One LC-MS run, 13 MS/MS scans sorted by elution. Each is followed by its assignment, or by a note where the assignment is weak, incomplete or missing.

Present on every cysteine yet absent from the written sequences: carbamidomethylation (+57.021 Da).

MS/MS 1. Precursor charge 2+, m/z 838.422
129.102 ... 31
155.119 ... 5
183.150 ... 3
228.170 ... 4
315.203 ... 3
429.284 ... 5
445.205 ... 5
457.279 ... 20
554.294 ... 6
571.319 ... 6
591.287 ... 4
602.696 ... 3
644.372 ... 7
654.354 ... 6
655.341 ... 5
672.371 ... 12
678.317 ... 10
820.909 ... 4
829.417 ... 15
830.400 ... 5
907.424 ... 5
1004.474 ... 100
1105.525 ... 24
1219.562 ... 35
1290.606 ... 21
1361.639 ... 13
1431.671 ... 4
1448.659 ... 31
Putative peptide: KVSAANTPTQSSSNQR - 99%
Ion assignments: 228.170 = b2; 315.203 = b3; 429.284 = a5; 445.205 = y8-H2O 2+; 457.279 = b5; 554.294 = b6-NH3; 571.319 = b6; 591.287 = y5; 644.372 = a7; 654.354 = b7-H2O; 655.341 = b7-NH3; 672.371 = b7; 678.317 = y6; 829.417 = parent-H2O 2+; 907.424 = y8; 1004.474 = y9; 1105.525 = y10; 1219.562 = y11; 1290.606 = y12; 1361.639 = y13; 1431.671 = y14-NH3; 1448.659 = y14

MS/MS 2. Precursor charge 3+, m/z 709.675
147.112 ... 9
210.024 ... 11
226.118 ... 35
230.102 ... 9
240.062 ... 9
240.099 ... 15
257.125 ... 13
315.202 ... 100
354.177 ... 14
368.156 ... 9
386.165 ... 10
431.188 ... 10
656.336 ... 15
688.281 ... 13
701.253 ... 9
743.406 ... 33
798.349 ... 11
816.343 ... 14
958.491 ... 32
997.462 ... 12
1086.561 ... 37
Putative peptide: SSQQQEQPQQSQSQNVPAK - 90%
Ion assignments: 147.112 = y1; 226.118 = int. QP; 257.125 = int. QQ; 315.202 = y3; 354.177 = int. QPQ; 368.156 = int. QQE-H2O; 386.165 = int. QQE; 431.188 = b4; 656.336 = y12 2+; 688.281 = b6; 743.406 = y7; 798.349 = b7-H2O; 816.343 = b7; 958.491 = y9; 1086.561 = y10

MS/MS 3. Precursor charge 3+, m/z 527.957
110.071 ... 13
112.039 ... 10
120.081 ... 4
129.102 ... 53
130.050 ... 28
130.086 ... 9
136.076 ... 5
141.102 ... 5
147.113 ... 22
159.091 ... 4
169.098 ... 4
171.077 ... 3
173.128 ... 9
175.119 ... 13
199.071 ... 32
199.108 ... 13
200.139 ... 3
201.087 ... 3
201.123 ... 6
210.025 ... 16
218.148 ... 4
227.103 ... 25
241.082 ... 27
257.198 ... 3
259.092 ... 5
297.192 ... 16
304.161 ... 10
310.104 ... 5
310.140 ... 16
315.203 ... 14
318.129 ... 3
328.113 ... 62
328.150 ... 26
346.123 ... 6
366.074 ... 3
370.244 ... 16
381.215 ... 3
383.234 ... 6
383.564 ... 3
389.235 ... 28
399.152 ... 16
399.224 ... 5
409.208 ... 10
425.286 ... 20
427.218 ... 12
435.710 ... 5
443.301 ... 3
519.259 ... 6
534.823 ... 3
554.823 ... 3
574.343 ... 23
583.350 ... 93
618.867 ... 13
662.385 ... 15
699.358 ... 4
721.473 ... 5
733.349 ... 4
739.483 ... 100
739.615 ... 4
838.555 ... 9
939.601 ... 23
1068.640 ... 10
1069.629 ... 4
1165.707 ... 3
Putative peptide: [+42.0106]-SESAPETVPAKKPAK - 99%
Ion assignments: 129.102 = y1-H2O; 130.050 = b1; 130.086 = y1-NH3; 141.102 = int. AP-CO; 147.113 = y1; 169.098 = int. AP; 199.108 = int. PE-CO; 200.139 = y2-H2O; 201.123 = y2-NH3; 218.148 = y2; 227.103 = int. PE; 241.082 = b2-H2O; 257.198 = int. KK; 259.092 = b2; 297.192 = y3-H2O; 310.140 = int. PET-H2O; 315.203 = y3; 318.129 = a3; 328.113 = b3-H2O; 328.150 = int. PET; 346.123 = b3; 370.244 = y7 2+; 399.152 = b4-H2O; 425.286 = y4-H2O; 427.218 = int. PETV; 443.301 = y4; 534.823 = y10 2+; 574.343 = y11-H2O 2+; 583.350 = y11 2+; 618.867 = y12 2+; 662.385 = y13 2+; 739.483 = y7; 838.555 = y8; 939.601 = y9; 1068.640 = y10; 1165.707 = y11

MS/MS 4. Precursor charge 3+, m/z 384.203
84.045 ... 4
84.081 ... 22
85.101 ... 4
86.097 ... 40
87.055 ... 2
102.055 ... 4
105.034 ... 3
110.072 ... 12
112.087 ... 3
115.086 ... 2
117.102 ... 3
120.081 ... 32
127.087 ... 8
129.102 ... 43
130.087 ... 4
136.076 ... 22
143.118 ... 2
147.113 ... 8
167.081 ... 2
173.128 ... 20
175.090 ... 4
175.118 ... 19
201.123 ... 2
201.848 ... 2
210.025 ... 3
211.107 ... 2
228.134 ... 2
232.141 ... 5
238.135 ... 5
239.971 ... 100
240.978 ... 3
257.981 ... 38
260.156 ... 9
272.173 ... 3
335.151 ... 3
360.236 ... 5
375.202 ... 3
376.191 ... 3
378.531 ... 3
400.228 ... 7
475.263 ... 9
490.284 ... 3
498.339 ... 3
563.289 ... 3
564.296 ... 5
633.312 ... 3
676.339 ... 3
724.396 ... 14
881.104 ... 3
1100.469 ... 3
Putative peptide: RKDFEDKGR - 98%
Ion assignments: 84.045 = E-H2O immonium; 84.081 = K-NH3 immonium; 102.055 = E immonium; 112.087 = R-NH3 immonium; 120.081 = F immonium; 175.118 = y1; 232.141 = y2; 238.135 = y4 2+; 360.236 = y3; 376.191 = y6 2+; 378.531 = parent-NH3 3+; 400.228 = b3; 475.263 = y4; 676.339 = b5

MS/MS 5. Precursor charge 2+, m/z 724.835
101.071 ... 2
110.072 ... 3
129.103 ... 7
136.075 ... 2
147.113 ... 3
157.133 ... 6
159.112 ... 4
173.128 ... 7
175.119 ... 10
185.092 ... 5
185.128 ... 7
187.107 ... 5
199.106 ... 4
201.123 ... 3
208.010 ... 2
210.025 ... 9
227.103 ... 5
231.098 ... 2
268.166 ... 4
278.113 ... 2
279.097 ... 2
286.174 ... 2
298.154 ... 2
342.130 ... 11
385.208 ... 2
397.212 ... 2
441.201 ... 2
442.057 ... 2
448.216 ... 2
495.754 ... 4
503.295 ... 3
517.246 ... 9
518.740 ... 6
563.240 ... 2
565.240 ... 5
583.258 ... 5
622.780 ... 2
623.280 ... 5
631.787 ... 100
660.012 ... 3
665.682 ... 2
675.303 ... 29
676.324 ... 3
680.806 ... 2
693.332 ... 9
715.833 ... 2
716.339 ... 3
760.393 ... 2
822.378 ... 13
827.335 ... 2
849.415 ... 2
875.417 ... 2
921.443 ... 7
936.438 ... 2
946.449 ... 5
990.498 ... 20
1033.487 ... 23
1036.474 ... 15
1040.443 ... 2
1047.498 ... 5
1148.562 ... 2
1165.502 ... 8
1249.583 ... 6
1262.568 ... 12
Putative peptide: VSPEDVEKCTER - 99%
Ion assignments: 159.112 = a2; 175.119 = y1; 185.092 = int. SP; 187.107 = b2; 199.106 = int. PE-CO; 227.103 = int. PE; 231.098 = int. TE; 342.130 = int. PED; 517.246 = int. VEKC; 518.740 = y8 2+; 565.240 = y4; 583.258 = y9 2+; 622.780 = y10-H2O 2+; 623.280 = y10-NH3 2+; 631.787 = y10 2+; 675.303 = y11 2+; 693.332 = y5; 715.833 = parent-H2O 2+; 716.339 = parent-H2O 2+ 13C; 822.378 = y6; 921.443 = y7; 1036.474 = y8; 1262.568 = y10

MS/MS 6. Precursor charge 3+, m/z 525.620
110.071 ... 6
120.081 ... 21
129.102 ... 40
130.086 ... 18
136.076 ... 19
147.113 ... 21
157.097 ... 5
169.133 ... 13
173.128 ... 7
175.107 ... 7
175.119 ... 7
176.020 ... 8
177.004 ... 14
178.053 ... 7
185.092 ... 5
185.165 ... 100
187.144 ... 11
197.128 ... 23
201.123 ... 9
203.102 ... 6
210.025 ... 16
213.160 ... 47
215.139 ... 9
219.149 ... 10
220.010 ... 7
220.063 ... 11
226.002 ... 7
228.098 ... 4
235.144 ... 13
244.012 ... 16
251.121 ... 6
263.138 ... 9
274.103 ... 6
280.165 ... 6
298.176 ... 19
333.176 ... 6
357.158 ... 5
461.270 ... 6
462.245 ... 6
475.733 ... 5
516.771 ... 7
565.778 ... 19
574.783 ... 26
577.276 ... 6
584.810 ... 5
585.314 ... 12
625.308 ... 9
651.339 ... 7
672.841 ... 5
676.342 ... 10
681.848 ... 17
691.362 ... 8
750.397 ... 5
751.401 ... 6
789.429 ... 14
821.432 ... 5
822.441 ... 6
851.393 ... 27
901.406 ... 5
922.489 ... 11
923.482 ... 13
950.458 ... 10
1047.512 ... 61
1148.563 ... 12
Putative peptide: IVLTTPVCTEKGEK - 99%
Ion assignments: 129.102 = y1-H2O; 130.086 = y1-NH3; 147.113 = y1; 169.133 = int. PV-CO; 175.107 = int. TT-CO; 185.092 = int. TT-H2O; 185.165 = a2; 187.144 = int. LT-CO; 197.128 = int. PV; 203.102 = int. TT; 213.160 = b2; 215.139 = int. LT; 280.165 = int. TPV-H2O; 298.176 = int. TPV; 333.176 = y3; 357.158 = int. PVC; 461.270 = y4; 475.733 = y8 2+; 565.778 = y10-H2O 2+; 574.783 = y10 2+; 625.308 = y11 2+; 672.841 = y12-H2O 2+; 681.848 = y12 2+; 691.362 = y6; 851.393 = y7; 950.458 = y8; 1047.512 = y9; 1148.563 = y10
Apparently also in the isolation window: DGTMFVTASKDTTAK [z=3] - 274.103 = b3; 750.397 = y7; 821.432 = y8; 922.489 = y9

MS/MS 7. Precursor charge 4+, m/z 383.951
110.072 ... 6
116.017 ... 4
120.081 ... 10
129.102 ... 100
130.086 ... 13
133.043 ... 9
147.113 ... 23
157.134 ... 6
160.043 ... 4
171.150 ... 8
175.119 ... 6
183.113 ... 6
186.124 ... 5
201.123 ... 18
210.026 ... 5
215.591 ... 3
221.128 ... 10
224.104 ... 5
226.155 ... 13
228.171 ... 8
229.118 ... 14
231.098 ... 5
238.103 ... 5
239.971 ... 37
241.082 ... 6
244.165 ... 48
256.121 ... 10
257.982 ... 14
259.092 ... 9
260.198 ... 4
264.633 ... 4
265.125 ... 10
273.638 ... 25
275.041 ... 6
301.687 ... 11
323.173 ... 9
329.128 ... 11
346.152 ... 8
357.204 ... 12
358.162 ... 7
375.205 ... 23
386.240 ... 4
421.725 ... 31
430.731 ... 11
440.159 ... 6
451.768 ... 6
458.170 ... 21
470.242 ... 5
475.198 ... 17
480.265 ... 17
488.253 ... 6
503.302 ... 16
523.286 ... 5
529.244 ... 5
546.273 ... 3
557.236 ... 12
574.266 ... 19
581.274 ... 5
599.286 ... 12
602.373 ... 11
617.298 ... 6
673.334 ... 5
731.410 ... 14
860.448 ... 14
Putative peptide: CGKEVVEEVKMPK - 99%
Ion assignments: 129.102 = y1-H2O; 130.086 = y1-NH3; 133.043 = a1; 147.113 = y1; 186.124 = int. GK; 201.123 = int. EV-CO; 226.155 = y2-H2O; 228.171 = int. VK; 229.118 = int. EV; 231.098 = int. EE-CO; 238.103 = b4 2+; 241.082 = int. EE-H2O; 244.165 = y2; 259.092 = int. EE; 301.687 = y5 2+; 329.128 = b3-NH3; 346.152 = b3; 357.204 = y6-H2O 2+; 358.162 = int. VEE; 375.205 = y3; 421.725 = y7-H2O 2+; 430.731 = y7 2+; 458.170 = b4-NH3; 475.198 = b4; 480.265 = y8 2+; 488.253 = int. EVKM; 503.302 = y4; 546.273 = a5; 557.236 = b5-NH3; 574.266 = b5; 602.373 = y5; 673.334 = b6; 731.410 = y6; 860.448 = y7

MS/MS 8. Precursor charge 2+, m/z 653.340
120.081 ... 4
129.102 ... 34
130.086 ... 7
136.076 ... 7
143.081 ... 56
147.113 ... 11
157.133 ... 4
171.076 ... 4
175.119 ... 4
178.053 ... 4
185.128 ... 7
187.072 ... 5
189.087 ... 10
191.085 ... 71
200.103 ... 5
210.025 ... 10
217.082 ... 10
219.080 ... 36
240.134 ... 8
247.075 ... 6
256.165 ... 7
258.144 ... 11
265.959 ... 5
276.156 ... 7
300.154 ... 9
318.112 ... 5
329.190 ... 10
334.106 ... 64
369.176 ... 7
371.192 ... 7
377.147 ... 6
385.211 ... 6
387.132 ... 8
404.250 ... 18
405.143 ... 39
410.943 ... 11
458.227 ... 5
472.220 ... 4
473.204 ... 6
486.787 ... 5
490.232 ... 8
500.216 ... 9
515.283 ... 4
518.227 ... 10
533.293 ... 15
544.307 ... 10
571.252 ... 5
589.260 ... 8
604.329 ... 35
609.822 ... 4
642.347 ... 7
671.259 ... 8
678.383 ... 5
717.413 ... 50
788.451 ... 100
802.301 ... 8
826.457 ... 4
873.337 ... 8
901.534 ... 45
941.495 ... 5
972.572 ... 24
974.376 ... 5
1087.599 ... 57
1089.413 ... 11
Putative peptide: SMDALALAEKEK - 99%
Ion assignments: 129.102 = y1-H2O; 130.086 = y1-NH3; 147.113 = y1; 157.133 = int. AL-CO; 185.128 = int. AL; 187.072 = int. DA; 191.085 = a2; 219.080 = b2; 247.075 = int. MD; 256.165 = int. ALA; 258.144 = y2-H2O; 276.156 = y2; 300.154 = int. DAL; 318.112 = int. MDA; 334.106 = b3; 371.192 = int. DALA; 377.147 = a4; 385.211 = int. ALAE; 387.132 = b4-H2O; 404.250 = y3; 405.143 = b4; 458.227 = int. AEKE; 486.787 = y9 2+; 490.232 = a5; 500.216 = b5-H2O; 515.283 = y4-H2O; 518.227 = b5; 533.293 = y4; 544.307 = y10 2+; 571.252 = b6-H2O; 589.260 = b6; 604.329 = y5; 609.822 = y11 2+; 717.413 = y6; 788.451 = y7; 901.534 = y8; 972.572 = y9; 1087.599 = y10

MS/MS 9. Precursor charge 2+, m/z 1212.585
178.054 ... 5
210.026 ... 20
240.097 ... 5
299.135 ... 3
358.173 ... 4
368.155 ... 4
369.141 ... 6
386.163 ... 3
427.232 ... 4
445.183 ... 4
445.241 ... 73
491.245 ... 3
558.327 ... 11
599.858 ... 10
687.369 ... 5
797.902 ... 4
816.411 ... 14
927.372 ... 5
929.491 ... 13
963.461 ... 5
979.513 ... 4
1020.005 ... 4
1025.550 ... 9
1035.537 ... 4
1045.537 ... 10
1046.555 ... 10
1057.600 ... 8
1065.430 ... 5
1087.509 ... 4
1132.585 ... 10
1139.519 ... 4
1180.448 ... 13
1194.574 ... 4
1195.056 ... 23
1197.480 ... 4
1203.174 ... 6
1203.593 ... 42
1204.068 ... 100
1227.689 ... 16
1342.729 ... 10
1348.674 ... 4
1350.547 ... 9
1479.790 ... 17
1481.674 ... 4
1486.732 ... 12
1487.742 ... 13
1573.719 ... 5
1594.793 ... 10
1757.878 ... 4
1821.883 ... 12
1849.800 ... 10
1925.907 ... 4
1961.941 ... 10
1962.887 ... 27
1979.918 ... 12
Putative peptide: QQEISEDDHDGIKIEELPNSK - 99%
Ion assignments: 240.097 = b2-NH3; 299.135 = int. PNS; 358.173 = a3; 368.155 = b3-H2O; 369.141 = b3-NH3; 386.163 = b3; 427.232 = y4-H2O; 445.241 = y4; 558.327 = y5; 687.369 = y6; 797.902 = y14 2+; 816.411 = y7; 927.372 = b8-H2O; 929.491 = y8; 963.461 = y17 2+; 1020.005 = y18 2+; 1057.600 = y9; 1065.430 = b9-NH3; 1087.509 = b19-NH3 2+; 1139.519 = b20 2+; 1180.448 = b10-NH3; 1197.480 = b10; 1203.593 = parent-H2O 2+; 1204.068 = parent-NH3 2+; 1227.689 = y11; 1342.729 = y12; 1350.547 = b12-NH3; 1479.790 = y13; 1594.793 = y14; 1821.883 = y16-NH3; 1849.800 = b16-NH3; 1925.907 = y17; 1961.941 = b17-H2O; 1962.887 = b17-NH3; 1979.918 = b17

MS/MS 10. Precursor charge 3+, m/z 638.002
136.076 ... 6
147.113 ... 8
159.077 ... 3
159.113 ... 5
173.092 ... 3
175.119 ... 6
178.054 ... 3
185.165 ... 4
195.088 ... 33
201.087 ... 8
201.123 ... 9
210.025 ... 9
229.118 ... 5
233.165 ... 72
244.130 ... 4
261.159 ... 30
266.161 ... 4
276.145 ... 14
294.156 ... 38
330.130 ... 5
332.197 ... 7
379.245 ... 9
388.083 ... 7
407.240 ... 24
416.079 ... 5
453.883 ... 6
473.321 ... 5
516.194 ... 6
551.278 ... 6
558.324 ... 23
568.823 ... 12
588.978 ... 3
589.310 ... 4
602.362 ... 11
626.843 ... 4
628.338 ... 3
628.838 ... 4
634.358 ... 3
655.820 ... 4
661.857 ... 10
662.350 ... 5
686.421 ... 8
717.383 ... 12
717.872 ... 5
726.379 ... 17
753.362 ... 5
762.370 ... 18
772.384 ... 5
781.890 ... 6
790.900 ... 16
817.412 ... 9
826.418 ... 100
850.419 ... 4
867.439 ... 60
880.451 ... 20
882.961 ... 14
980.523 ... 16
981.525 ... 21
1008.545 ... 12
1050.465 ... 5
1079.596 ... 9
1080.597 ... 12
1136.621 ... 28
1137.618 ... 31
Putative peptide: FLAEEADKKYDEVARK - 99%
Ion assignments: 136.076 = Y immonium; 147.113 = y1; 173.092 = int. AE-CO; 201.087 = int. AE; 201.123 = int. EV-CO; 229.118 = int. EV; 233.165 = a2; 244.130 = int. DK; 261.159 = b2; 330.130 = int. AEE; 332.197 = b3; 473.321 = y4; 551.278 = y14 3+; 568.823 = y9 2+; 588.978 = y15 3+; 589.310 = y15 3+ 13C; 602.362 = y5; 655.820 = b11 2+; 661.857 = y11 2+; 717.383 = y6; 717.872 = y12-NH3 2+; 726.379 = y12 2+; 781.890 = y13-H2O 2+; 790.900 = y13 2+; 817.412 = y14-H2O 2+; 826.418 = y14 2+; 880.451 = y7; 882.961 = y15 2+; 1008.545 = y8

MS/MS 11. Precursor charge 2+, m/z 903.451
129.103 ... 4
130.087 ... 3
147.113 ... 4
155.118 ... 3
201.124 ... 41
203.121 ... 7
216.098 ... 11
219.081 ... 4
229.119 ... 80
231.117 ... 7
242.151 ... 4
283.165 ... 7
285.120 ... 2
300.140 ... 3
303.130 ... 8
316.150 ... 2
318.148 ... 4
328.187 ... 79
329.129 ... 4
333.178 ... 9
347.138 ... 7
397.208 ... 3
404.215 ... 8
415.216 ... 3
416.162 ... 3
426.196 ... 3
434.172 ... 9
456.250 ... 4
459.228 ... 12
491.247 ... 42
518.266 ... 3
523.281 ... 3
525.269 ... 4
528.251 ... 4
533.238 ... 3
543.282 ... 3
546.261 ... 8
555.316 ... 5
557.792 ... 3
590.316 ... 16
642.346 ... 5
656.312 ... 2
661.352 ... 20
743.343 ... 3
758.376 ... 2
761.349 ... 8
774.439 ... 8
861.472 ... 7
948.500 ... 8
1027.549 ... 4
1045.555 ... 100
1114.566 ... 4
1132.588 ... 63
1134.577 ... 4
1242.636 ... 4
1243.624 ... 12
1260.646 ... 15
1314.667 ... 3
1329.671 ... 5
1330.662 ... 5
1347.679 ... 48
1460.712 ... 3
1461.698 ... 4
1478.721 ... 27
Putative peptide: unassigned

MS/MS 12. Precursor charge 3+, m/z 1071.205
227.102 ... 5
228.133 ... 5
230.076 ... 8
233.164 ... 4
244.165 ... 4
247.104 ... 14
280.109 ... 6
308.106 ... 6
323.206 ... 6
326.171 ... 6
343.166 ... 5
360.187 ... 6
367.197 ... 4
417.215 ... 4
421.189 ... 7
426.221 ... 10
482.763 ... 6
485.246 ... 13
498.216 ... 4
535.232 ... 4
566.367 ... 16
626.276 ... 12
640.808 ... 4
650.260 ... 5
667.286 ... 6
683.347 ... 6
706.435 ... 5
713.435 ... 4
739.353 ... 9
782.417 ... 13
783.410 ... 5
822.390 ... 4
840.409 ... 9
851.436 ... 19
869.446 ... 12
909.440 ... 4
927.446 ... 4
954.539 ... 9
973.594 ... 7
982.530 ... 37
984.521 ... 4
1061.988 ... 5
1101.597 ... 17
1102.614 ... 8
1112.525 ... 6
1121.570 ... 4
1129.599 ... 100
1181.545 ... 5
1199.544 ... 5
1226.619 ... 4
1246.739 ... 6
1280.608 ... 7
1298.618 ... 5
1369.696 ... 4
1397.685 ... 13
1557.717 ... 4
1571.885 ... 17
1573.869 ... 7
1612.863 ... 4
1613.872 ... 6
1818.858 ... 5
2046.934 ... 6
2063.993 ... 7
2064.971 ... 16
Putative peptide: not identified

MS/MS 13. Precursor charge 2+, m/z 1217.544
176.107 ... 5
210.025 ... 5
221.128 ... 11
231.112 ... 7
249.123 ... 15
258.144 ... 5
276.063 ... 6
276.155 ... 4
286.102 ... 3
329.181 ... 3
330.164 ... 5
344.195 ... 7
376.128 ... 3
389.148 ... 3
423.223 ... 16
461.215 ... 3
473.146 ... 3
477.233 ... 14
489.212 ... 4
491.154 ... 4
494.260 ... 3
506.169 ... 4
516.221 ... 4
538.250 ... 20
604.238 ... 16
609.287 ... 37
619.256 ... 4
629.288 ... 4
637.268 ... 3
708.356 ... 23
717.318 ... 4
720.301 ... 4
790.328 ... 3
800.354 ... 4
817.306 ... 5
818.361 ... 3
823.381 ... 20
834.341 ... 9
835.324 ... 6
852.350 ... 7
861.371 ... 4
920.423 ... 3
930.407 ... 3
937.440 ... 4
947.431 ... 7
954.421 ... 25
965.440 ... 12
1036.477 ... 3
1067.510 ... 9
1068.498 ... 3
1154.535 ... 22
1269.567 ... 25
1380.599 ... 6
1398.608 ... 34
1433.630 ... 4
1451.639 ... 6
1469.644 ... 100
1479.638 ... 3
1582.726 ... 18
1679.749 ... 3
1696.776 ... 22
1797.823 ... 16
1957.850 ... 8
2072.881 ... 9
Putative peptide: FTIDCTNIAEDSIMDVADFEK - 99%
Ion assignments: 221.128 = a2; 231.112 = b2-H2O; 249.123 = b2; 258.144 = y2-H2O; 276.063 = int. DC; 276.155 = y2; 329.181 = int. TNI; 330.164 = int. TID; 344.195 = b3-H2O; 376.128 = int. CTN; 389.148 = int. IDC; 423.223 = y3; 477.233 = b4; 489.212 = int. CTNI; 491.154 = int. DCTN; 538.250 = y4; 609.287 = y5; 619.256 = b5-H2O; 637.268 = b5; 708.356 = y6; 720.301 = b6-H2O; 823.381 = y7; 834.341 = b7-H2O; 835.324 = b7-NH3; 852.350 = b7; 937.440 = a8; 947.431 = b8-H2O; 954.421 = y8; 965.440 = b8; 1036.477 = b9; 1067.510 = y9; 1154.535 = y10; 1269.567 = y11; 1380.599 = y12-H2O; 1398.608 = y12; 1451.639 = y13-H2O; 1469.644 = y13; 1582.726 = y14; 1679.749 = y15-NH3; 1696.776 = y15; 1797.823 = y16; 1957.850 = y17; 2072.881 = y18

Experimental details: The analysed material came from Drosophila melanogaster. Sample details: material: whole larvae lysate; extract: anti-Myc immunoprecipitation. The digestion used trypsin. Instrument | Q Exactive.